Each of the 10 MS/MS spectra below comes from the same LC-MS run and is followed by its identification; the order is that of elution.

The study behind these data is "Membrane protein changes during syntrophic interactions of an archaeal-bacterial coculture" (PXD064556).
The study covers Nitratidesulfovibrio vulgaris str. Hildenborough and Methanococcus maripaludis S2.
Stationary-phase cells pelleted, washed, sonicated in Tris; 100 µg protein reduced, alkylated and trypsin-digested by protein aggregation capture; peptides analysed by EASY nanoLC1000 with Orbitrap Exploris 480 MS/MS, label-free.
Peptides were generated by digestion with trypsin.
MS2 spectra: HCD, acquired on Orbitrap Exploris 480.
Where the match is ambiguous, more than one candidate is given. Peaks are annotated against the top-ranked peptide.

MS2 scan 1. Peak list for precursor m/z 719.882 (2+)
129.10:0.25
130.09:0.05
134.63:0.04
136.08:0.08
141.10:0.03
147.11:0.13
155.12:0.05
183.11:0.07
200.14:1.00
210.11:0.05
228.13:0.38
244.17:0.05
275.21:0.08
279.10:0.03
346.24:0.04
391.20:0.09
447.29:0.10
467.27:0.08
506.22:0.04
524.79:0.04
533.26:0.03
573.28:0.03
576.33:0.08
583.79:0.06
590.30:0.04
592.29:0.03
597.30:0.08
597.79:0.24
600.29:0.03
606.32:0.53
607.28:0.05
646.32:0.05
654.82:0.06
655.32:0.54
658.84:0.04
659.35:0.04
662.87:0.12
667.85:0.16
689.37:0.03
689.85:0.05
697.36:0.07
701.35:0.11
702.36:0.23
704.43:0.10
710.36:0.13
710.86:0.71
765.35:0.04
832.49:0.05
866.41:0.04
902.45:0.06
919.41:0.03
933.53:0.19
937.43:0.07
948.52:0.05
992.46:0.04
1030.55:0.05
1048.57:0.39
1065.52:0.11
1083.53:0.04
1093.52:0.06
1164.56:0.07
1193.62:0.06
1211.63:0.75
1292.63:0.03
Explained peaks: 147.11 [y1]; 275.21 [y2]; 346.24 [y3]; 447.29 [y4]; 576.33 [y5]; 704.43 [y6]; 832.49 [y7]; 933.53 [y8]; 467.27 [y8++]; 1048.57 [y9]; 524.79 [y9++]; 1211.63 [y10]; 606.32 [y10++]; 662.87 [y11++]; 228.13 [b2]; 391.20 [b3]; 506.22 [b4]; 607.28 [b5]; 992.46 [b8]; 1093.52 [b9]; 1164.56 [b10]; 129.10 [y1-H2O]; 130.09 [y1-NH3]; 1030.55 [y9-H2O]; 1193.62 [y10-H2O]; 200.14 [a2]; 1065.52 [a9]; 279.10 [internal YD]; 136.08 [Y immonium]
Likeliest peptide: NIYDTQKETAKK [firm, 99%]

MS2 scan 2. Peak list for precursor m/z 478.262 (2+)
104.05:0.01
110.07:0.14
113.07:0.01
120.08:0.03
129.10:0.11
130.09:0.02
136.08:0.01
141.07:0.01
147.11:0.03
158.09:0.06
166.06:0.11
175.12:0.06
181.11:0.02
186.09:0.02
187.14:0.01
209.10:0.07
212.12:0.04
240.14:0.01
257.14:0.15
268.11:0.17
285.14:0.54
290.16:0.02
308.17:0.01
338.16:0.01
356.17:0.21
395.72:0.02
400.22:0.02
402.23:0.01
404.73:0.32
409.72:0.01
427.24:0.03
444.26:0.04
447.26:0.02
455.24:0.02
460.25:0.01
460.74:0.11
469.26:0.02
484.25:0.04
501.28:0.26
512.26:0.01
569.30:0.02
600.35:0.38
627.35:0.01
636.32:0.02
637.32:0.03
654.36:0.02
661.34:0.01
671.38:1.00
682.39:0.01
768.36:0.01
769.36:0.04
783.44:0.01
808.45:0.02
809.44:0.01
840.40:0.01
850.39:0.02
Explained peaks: 175.12 [y1]; 444.26 [y4]; 501.28 [y5]; 600.35 [y6]; 671.38 [y7]; 404.73 [y8++]; 285.14 [b2]; 356.17 [b3]; 455.24 [b4]; 512.26 [b5]; 158.09 [y1-NH3]; 484.25 [y5-NH3]; 654.36 [y7-NH3]; 395.72 [y8-H2O++]; 338.16 [b3-H2O]; 257.14 [a2]; 181.11 [internal HA-CO]; 209.10 [internal HA]; 308.17 [internal HAV]; 110.07 [H immonium]; 120.08 [F immonium]
Likeliest peptide: FHAVGPTAR [firm, 99%]

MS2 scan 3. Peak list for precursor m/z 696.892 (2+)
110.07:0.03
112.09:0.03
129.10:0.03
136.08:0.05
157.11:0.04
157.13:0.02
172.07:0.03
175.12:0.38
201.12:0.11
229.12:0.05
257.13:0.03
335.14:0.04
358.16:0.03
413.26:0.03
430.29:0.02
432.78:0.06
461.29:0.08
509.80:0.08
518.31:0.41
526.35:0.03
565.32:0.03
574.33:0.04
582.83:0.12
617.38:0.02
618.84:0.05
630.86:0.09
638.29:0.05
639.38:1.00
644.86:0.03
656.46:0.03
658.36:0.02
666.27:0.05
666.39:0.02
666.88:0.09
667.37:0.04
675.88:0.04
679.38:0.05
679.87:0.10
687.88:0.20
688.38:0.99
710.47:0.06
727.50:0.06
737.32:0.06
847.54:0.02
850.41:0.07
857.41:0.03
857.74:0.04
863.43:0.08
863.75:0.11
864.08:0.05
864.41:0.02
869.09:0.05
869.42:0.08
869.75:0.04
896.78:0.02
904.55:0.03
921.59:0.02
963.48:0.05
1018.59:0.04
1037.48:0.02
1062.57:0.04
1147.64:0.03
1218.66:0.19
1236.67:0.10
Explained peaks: 175.12 [y1]; 430.29 [y3]; 656.46 [y5]; 727.50 [y6]; 432.78 [y7++]; 461.29 [y8++]; 518.31 [y9++]; 582.83 [y10++]; 639.38 [y11++]; 229.12 [b2]; 358.16 [b3]; 737.32 [b7]; 850.41 [b8]; 1062.57 [b10]; 1218.66 [b11]; 157.11 [y1-H2O]; 413.26 [y3-NH3]; 526.35 [y4-NH3]; 710.47 [y6-NH3]; 847.54 [y7-NH3]; 904.55 [y8-NH3]; 1018.59 [y9-NH3]; 509.80 [y9-NH3++]; 1147.64 [y10-NH3]; 574.33 [y10-NH3++]; 630.86 [y11-NH3++]; 201.12 [a2]; 687.88 [precursor-H2O++]; 688.38 [precursor-NH3++]; 172.07 [internal NG]; 110.07 [H immonium]; 112.09 [R-NH3 immonium]
Likeliest peptide: DIENGHALIVRR [firm, 99%]

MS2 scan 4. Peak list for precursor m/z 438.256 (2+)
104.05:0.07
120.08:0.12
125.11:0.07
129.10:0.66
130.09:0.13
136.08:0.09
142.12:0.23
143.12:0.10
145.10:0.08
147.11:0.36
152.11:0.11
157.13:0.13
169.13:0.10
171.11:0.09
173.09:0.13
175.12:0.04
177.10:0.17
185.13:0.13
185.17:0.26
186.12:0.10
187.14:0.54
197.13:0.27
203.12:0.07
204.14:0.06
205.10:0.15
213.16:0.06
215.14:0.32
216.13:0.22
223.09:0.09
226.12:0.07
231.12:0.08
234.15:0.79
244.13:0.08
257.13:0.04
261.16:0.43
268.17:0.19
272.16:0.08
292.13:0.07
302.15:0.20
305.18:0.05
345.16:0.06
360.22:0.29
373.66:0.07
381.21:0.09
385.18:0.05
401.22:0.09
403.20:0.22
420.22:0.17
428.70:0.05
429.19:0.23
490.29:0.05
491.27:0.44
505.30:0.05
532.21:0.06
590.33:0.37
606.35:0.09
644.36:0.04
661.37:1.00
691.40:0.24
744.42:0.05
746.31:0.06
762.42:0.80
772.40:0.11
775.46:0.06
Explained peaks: 147.11 [y1]; 261.16 [y2]; 360.22 [y3]; 491.27 [y4]; 590.33 [y5]; 661.37 [y6]; 762.42 [y7]; 215.14 [b2]; 129.10 [y1-H2O]; 130.09 [y1-NH3]; 244.13 [y2-NH3]; 744.42 [y7-H2O]; 197.13 [b2-H2O]; 268.17 [b3-H2O]; 187.14 [a2]; 143.12 [internal AV-CO]; 145.10 [internal TA-CO]; 171.11 [internal AV]; 173.09 [internal TA]; 203.12 [internal VM-CO]; 231.12 [internal VM]; 272.16 [internal TAV]; 302.15 [internal AVM]; 345.16 [internal MVN]; 401.22 [internal AVMV]; 403.20 [internal TAVM]; 104.05 [M immonium]
Likeliest peptide: LTAVMVNK [firm, 99%]

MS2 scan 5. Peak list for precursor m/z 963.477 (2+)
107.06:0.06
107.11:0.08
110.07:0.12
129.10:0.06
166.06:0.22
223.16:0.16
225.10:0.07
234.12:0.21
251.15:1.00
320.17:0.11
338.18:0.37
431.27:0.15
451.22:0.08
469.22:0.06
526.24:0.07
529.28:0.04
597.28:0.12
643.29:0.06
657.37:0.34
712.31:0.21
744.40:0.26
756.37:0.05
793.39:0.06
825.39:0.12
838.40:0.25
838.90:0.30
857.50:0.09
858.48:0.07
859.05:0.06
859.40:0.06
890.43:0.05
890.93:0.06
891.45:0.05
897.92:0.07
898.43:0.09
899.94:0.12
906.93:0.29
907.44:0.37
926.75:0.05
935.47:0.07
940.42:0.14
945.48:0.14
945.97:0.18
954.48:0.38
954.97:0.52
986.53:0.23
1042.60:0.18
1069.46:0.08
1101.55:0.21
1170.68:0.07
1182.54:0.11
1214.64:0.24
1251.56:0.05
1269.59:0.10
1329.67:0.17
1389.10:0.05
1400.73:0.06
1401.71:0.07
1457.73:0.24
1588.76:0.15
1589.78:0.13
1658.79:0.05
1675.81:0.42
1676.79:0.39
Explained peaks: 431.27 [y3]; 657.37 [y5]; 744.40 [y6]; 986.53 [y8]; 1101.55 [y9]; 1214.64 [y10]; 1329.67 [y11]; 1457.73 [y13]; 1588.76 [y14]; 1675.81 [y15]; 838.40 [y15++]; 906.93 [y16++]; 251.15 [b2]; 338.18 [b3]; 469.22 [b4]; 526.24 [b5]; 597.28 [b6]; 712.31 [b7]; 825.39 [b8]; 940.42 [b9]; 1069.46 [b10]; 1182.54 [b11]; 1269.59 [b12]; 129.10 [y1-H2O]; 1658.79 [y15-NH3]; 898.43 [y16-NH3++]; 320.17 [b3-H2O]; 451.22 [b4-H2O]; 1251.56 [b12-H2O]; 223.16 [a2]; 954.48 [precursor-H2O++]; 225.10 [internal HS]; 110.07 [H immonium]; 838.90 [y15++ M+1]; 907.44 [y16++ M+1]; 954.97 [precursor-H2O++ M+1]
Likeliest peptide: LHSMGADIDELSPEQRK [firm, 99%]

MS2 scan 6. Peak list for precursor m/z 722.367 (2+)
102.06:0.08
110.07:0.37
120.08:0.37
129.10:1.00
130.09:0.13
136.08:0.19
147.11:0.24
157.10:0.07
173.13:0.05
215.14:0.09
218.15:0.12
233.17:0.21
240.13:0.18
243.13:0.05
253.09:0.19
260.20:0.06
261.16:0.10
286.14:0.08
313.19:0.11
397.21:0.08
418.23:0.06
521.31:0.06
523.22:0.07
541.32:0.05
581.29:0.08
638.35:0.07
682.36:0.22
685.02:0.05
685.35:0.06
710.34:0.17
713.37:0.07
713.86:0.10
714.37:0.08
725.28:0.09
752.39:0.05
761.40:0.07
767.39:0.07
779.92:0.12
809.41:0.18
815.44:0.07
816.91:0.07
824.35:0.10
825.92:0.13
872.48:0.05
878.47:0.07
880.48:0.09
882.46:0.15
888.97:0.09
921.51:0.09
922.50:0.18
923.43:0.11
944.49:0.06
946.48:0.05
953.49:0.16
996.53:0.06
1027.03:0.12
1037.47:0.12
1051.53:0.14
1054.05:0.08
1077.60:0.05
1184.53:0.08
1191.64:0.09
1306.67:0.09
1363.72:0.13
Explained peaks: 147.11 [y1]; 260.20 [y2]; 521.31 [y4]; 921.51 [y8]; 1077.60 [y10]; 1191.64 [y11]; 1306.67 [y12]; 253.09 [b2]; 523.22 [b5]; 725.28 [b7]; 824.35 [b8]; 923.43 [b9]; 1037.47 [b10]; 1184.53 [b11]; 129.10 [y1-H2O]; 130.09 [y1-NH3]; 713.37 [precursor-H2O++]; 713.86 [precursor-NH3++]; 313.19 [internal VVN]; 110.07 [H immonium]; 120.08 [F immonium]
Likeliest peptide: HDNGVSDVVNFIK [firm, 99%]

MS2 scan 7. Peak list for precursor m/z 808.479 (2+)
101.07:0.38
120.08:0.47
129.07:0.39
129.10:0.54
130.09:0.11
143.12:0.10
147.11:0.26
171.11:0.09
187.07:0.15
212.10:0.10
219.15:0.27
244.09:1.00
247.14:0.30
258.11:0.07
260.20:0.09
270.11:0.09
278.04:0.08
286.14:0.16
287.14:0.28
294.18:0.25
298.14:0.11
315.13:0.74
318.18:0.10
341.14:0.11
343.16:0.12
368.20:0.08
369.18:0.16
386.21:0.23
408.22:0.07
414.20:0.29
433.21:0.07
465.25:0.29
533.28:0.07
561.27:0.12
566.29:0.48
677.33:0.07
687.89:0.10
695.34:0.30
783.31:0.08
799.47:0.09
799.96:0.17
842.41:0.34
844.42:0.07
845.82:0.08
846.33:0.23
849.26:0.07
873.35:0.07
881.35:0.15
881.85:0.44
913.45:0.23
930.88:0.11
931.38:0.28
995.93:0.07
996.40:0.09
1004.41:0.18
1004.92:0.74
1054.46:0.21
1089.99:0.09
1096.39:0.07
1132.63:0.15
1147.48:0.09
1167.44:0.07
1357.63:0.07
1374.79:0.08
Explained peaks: 147.11 [y1]; 260.20 [y2]; 1132.63 [y10]; 1374.79 [y12]; 687.89 [y12++]; 129.10 [y1-H2O]; 130.09 [y1-NH3]; 842.41 [b7-NH3]; 799.47 [precursor-H2O++]; 799.96 [precursor-NH3++]
Likeliest peptide: KINKDMEVLLTAIK [good, 90%]

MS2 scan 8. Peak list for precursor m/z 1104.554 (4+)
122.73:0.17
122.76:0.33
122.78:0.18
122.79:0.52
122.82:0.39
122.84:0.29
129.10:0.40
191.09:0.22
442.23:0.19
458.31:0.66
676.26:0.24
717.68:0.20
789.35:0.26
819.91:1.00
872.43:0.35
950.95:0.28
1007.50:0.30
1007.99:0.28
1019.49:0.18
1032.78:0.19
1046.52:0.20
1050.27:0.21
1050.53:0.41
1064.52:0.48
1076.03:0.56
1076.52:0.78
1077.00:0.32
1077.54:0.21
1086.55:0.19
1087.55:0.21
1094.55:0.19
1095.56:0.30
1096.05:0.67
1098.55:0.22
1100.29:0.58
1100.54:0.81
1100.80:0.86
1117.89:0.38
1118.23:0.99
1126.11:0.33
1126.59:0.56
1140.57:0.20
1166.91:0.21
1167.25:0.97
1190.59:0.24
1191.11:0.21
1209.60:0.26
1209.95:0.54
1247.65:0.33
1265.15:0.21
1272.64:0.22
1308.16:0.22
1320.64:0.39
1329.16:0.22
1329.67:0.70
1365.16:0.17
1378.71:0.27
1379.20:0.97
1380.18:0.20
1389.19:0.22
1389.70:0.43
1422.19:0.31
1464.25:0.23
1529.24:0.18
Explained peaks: 458.31 [y4]; 819.91 [y15++]; 950.95 [y17++]; 1007.50 [y18++]; 1076.03 [y19++]; 717.68 [y19+++]; 1190.59 [y21++]; 1365.16 [y24++]; 1422.19 [y25++]; 1019.49 [y27+++]; 1117.89 [y30+++]; 1166.91 [y31+++]; 1209.60 [y32+++]; 676.26 [b7]; 789.35 [b8]; 1064.52 [b10]; 1389.19 [b25++]; 1380.18 [b25-H2O++]; 191.09 [a2]; 1100.29 [precursor-NH3++++]; 1100.54 [precursor-NH3++++ M+1]; 1100.80 [precursor-NH3++++ M+2]; 1118.23 [y30+++ M+1]; 1389.70 [b25++ M+1]
Likeliest peptide: SMAEEGALKFPVVNVNDAYTKHLFDNRYGTGQSAMDGIIR [good, 90%]

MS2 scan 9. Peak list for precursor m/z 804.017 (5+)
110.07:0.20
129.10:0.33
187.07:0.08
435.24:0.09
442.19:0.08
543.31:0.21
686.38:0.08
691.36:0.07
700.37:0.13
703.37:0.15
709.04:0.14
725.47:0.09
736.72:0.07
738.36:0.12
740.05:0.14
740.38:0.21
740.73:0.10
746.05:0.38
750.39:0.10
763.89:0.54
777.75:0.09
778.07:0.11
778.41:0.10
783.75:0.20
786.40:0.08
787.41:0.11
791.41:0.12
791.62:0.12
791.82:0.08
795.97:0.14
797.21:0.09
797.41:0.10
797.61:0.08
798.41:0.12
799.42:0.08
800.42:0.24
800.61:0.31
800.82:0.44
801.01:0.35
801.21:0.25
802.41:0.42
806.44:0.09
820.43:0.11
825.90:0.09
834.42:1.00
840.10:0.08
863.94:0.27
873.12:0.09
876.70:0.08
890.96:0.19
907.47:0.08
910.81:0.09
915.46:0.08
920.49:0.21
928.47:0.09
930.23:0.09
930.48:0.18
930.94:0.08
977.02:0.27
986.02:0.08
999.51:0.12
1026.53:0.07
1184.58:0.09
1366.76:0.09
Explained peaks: 435.24 [y3]; 799.42 [y6]; 928.47 [y7]; 999.51 [y8]; 1184.58 [y10]; 834.42 [y15++]; 890.96 [y16++]; 802.41 [y21+++]; 840.10 [y22+++]; 873.12 [y23+++]; 910.81 [y24+++]; 187.07 [b2]; 800.42 [b7]; 915.46 [b8]; 700.37 [b12++]; 806.44 [b14++]; 986.02 [b17++]; 703.37 [b18+++]; 746.05 [b19+++]; 783.75 [b20+++]; 825.90 [y15-NH3++]; 691.36 [b12-H2O++]; 977.02 [b17-H2O++]; 800.61 [precursor-NH3^5]; 738.36 [internal PFDHQI]; 110.07 [H immonium]; 800.82 [precursor-NH3^5 M+1]; 801.01 [precursor-NH3^5 M+2]; 801.21 [precursor-NH3^5 M+3]
Likeliest peptide: EGISKVWDNEKIVIPFDHQIPADSINAAENHILM(ox)R [good, 90%]

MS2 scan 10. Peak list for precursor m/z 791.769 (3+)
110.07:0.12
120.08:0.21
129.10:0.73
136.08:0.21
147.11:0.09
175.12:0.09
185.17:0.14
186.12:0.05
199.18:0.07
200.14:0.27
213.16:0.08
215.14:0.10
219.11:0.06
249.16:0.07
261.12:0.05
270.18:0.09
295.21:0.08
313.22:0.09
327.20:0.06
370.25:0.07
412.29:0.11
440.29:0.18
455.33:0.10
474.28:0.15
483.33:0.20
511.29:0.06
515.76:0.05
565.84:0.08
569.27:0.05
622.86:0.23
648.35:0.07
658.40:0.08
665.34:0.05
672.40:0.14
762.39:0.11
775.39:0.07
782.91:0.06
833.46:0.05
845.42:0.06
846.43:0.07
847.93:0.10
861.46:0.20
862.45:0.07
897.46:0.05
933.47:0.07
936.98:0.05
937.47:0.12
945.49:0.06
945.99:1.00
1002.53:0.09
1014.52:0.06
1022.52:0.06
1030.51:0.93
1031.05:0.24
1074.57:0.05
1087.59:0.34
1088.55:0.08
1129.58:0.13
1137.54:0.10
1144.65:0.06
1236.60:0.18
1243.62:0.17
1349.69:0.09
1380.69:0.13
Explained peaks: 175.12 [y1]; 474.28 [y3]; 775.39 [y5]; 846.43 [y6]; 933.47 [y7]; 1030.51 [y8]; 515.76 [y8++]; 1129.58 [y9]; 1243.62 [y10]; 1380.69 [y11]; 847.93 [y15++]; 897.46 [y16++]; 945.99 [y17++]; 1002.53 [y18++]; 1031.05 [y19++]; 1087.59 [y20++]; 200.14 [b2]; 313.22 [b3]; 370.25 [b4]; 483.33 [b5]; 565.84 [b12++]; 622.86 [b13++]; 672.40 [b14++]; 936.98 [y17-H2O++]; 937.47 [y17-NH3++]; 1022.52 [y19-NH3++]; 295.21 [b3-H2O]; 455.33 [a5]; 412.29 [internal KLGL]; 511.29 [internal PVGSGI]; 110.07 [H immonium]
Likeliest peptide: AKLGLPVGSGIHNVPSAWDWLR [firm, 99%]